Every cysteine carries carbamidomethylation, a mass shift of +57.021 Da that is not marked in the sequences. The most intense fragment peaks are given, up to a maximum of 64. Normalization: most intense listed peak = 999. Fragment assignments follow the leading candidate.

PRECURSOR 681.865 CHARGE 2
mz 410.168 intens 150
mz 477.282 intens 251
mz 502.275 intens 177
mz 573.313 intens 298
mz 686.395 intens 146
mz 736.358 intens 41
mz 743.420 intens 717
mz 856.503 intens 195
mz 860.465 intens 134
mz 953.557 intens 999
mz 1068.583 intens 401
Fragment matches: 502.275 (y4), 573.313 (y5 +A), 686.395 (y6 +L), 743.420 (y7 +G), 856.503 (y8 +L), 953.557 (y9 +P), 477.282 (y9^2), 1068.583 (y10 +D), 410.168 (b3 +FFD)
Match: FFDPLGLAGK(fo)NR
Reliability: high
Also possible: none in contention
Formula: C63H95N17O17
Monoisotopic mass: 1361.7092 Da
Share of listed intensity explained: 95%
Cleavages seen: 7 of 11
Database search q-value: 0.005
Measured neutral mass: 1361.715 Da

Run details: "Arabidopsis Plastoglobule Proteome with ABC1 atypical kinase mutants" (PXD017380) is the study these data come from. The sample was prepared from Arabidopsis thaliana. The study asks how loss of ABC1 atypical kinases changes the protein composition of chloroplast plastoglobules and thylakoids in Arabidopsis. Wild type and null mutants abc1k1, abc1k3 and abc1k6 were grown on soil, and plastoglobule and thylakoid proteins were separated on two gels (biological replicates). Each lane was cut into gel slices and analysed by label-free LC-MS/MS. Conditions of this sample: strain: Col-0; time: 2.5 weeks growth; medium: soil, 16 hour photoperiod. Digested with trypsin. MS/MS acquired on Q Exactive.